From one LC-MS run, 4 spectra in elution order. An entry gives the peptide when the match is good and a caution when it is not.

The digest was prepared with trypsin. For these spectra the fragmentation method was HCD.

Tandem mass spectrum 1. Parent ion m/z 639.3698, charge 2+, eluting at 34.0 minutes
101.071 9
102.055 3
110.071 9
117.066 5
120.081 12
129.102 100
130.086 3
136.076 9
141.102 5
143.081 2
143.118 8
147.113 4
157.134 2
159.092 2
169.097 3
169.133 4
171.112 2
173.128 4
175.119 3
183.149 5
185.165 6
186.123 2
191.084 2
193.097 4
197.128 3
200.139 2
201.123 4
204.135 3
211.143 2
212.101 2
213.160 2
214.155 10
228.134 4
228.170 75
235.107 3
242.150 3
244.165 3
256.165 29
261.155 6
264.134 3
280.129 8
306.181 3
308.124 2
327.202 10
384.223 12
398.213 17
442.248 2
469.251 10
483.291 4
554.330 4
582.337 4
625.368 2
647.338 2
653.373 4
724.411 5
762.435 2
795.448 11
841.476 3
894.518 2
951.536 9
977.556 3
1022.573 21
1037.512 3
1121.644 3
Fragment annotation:
- b(4), 384.223
- b(3), 327.202
- immonium H, 110.071
- y(9), 951.536
- y(6), 724.411
- y(5), 653.373
- b(6), 554.330
- b(2), 228.134
- y(1), 175.119
- immonium E, 102.055
- b(8), 762.435
- y(8), 894.518
- a(2), 200.139
- b(7), 625.368
Interpretation: LNVGGLAHEVLR
Reliability: 0.90

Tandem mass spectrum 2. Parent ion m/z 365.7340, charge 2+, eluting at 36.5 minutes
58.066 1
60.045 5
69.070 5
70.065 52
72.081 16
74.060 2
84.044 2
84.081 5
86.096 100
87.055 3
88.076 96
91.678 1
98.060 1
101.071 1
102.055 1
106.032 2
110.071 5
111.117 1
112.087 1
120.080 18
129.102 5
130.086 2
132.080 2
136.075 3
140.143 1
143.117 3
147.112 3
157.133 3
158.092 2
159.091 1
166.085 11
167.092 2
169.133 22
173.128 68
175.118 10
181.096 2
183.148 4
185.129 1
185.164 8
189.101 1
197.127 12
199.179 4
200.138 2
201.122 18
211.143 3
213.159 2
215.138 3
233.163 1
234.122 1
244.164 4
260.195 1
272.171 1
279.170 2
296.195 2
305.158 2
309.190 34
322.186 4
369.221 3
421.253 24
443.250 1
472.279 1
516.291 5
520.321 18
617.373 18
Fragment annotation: nothing assigned
Interpretation: not identified

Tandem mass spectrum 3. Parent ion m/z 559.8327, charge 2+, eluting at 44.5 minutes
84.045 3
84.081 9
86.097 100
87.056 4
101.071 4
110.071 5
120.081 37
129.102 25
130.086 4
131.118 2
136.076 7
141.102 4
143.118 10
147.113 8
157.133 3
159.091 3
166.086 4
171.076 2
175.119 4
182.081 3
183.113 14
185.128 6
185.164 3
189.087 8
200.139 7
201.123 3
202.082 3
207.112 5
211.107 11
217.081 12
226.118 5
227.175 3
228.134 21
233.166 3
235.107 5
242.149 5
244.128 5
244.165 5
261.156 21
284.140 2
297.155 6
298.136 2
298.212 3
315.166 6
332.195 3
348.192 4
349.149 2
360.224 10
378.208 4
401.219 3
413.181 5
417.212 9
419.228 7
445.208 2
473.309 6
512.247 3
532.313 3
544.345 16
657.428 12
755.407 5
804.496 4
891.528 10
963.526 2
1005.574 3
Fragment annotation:
- immonium L/I, 86.097
- immonium F, 120.081
- y(1)-H2O, 129.102
- y(2), 261.156
- b(2), 228.134
- y(5), 544.345
- y(6), 657.428
- b(2)-NH3, 211.107
- y(8), 891.528
- y(3), 360.224
- immonium K-NH3, 84.081
- y(1), 147.113
- a(2), 200.139
- int(SFIA), 419.228
- y(4), 473.309
- b(3)-H2O, 297.155
- b(3), 315.166
- int(IA), 185.128
- y(2)-NH3, 244.128
- int(SF-CO), 207.112
- int(SF), 235.107
- immonium N, 87.056
- y(7), 804.496
- int(SFI), 348.192
- y(1)-NH3, 130.086
- int(IAL), 298.212
- y(9), 1005.574
- int(NS), 202.082
- int(FIA), 332.195
- int(IA-CO), 157.133
- int(NSF), 349.149
- b(3)-NH3, 298.136
- b(4)-NH3, 445.208
Interpretation: LNSFIALVNK
Reliability: 0.99

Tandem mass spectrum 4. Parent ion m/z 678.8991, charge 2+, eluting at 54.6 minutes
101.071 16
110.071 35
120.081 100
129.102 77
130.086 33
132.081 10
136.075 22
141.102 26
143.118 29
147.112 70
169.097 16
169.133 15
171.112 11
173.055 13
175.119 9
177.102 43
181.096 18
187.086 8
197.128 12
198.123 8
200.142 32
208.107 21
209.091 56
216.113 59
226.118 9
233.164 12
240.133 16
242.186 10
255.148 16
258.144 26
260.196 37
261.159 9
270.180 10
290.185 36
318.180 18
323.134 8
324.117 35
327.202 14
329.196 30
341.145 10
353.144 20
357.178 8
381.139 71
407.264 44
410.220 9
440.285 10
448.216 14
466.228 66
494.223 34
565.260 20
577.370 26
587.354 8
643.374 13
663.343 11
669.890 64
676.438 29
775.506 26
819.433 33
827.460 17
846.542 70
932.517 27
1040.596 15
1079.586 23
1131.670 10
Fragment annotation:
- immonium F, 120.081
- y(1)-H2O, 129.102
- b(4)-NH3, 381.139
- y(8), 846.542
- y(1), 147.112
- precursor-H2O^2, 669.890
- b(2)-NH3, 209.091
- y(3), 407.264
- y(2), 260.196
- b(3)-NH3, 324.117
- b(5)-NH3, 494.223
- b(9)-H2O, 819.433
- y(1)-NH3, 130.086
- int(GI-CO), 143.118
- y(6), 676.438
- b(10)-H2O, 932.517
- y(5), 577.370
- y(7), 775.506
- b(11)-H2O, 1079.586
- b(2)-H2O, 208.107
- b(6)-NH3, 565.260
- int(GIF), 318.180
- a(1), 101.071
- int(AVVG), 327.202
- int(DG), 173.055
- int(IF-CO), 233.164
- int(GI), 171.112
- b(7)-H2O, 663.343
- int(AVV), 270.180
- y(2)-H2O, 242.186
- b(3), 341.145
- y(11), 1131.670
- int(IF), 261.159
- b(2), 226.118
- int(DGIA), 357.178
- b(3)-H2O, 323.134
- a(2), 198.123
Interpretation: QPDGIAVVGIFLK
Reliability: 0.99